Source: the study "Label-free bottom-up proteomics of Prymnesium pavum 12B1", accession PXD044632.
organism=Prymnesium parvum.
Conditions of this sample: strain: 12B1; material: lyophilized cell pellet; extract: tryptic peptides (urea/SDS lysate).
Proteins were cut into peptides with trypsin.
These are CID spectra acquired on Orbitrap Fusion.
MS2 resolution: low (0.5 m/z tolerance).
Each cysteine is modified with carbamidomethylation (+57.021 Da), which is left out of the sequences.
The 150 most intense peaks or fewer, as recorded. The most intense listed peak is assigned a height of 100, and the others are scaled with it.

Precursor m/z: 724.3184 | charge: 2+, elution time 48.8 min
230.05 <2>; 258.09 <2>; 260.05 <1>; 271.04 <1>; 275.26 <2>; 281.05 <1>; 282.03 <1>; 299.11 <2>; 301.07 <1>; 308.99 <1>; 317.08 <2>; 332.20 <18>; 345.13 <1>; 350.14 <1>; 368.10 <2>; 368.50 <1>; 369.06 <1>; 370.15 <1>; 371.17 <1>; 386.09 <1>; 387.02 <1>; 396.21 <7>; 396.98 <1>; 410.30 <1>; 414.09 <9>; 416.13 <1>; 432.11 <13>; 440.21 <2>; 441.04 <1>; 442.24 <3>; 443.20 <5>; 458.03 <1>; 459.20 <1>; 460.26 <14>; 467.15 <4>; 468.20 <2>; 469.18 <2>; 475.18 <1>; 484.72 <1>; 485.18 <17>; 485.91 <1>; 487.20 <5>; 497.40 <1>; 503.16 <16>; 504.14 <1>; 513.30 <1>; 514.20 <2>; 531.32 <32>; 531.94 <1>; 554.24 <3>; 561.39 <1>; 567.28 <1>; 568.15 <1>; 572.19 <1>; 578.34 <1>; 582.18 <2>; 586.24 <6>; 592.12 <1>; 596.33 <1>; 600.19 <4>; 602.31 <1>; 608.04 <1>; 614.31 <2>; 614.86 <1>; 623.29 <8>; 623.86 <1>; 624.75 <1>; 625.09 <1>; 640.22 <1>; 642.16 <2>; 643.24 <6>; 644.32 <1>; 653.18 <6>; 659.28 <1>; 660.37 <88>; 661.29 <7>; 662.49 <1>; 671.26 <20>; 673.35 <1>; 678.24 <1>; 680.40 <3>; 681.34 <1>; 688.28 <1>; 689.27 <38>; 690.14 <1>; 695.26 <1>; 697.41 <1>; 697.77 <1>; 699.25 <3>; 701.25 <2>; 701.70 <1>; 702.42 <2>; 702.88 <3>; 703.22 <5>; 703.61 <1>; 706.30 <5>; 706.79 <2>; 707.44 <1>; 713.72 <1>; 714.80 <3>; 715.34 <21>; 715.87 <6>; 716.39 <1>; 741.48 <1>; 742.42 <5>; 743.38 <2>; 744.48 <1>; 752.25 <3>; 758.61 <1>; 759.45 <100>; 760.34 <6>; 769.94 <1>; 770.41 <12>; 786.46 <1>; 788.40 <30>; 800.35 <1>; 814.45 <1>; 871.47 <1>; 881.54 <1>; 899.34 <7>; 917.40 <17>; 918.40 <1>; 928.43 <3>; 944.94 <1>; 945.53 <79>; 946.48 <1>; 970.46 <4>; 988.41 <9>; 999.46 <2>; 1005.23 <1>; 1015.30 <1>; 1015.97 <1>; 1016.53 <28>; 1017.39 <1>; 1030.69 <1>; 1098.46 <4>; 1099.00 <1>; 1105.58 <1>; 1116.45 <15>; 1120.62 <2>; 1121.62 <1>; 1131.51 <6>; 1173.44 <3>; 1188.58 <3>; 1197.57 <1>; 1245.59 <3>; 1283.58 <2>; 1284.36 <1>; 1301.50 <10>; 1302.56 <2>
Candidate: SDGGDAWVEAQGQK
Estimated confidence: 99%
Mods: none | Formula: C60H90N18O24 | Monoisotopic mass: 1446.6375 Da | Error: -10.6 ppm | Matched intensity: 79% | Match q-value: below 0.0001 | Source protein: Uncharacterized protein (AB1Y20_008912, A0AB34K312) | Protein positions: 134-147 | Taxon: Prymnesium parvum | Order taken from the database: S1-D2
Assigned peaks: y2 +QK at 275.26, y3 +G at 332.20, y4 +Q at 460.26, y5 +A at 531.32, y6 +E at 660.37, y7 +V at 759.45, y8 +W at 945.53, y9 +A at 1016.53, y10 +D at 1131.51, y11 +G at 1188.58, y12 +G at 1245.59, y12++ at 623.29, b4 at 317.08, b5 +D at 432.11, b6 +A at 503.16, b7 +W at 689.27, b8 +V at 788.40, b9 +E at 917.40, b10 +A at 988.41, b11 +Q at 1116.45, b12 +G at 1173.44, b13 +Q at 1301.50, y2-NH3 at 258.09, y4-H2O at 442.24, y4-NH3 at 443.20, y6-NH3 at 643.24, y7-NH3 at 742.42, y8-NH3 at 928.43, b5-H2O at 414.09, b6-H2O at 485.18, b7-H2O at 671.26, b8-H2O at 770.41, b9-H2O at 899.34, b10-H2O at 970.46, b11-H2O at 1098.46, b13-H2O at 1283.58, precursor-H2O++ at 715.34, b6 iso1 at 504.14, y6-NH3 iso1 at 644.32, b7 iso1 at 690.14, y7-NH3 iso1 at 743.38, b9 iso1 at 918.40, y8 iso1 at 946.48, y9 iso1 at 1017.39, b13 iso1 at 1302.56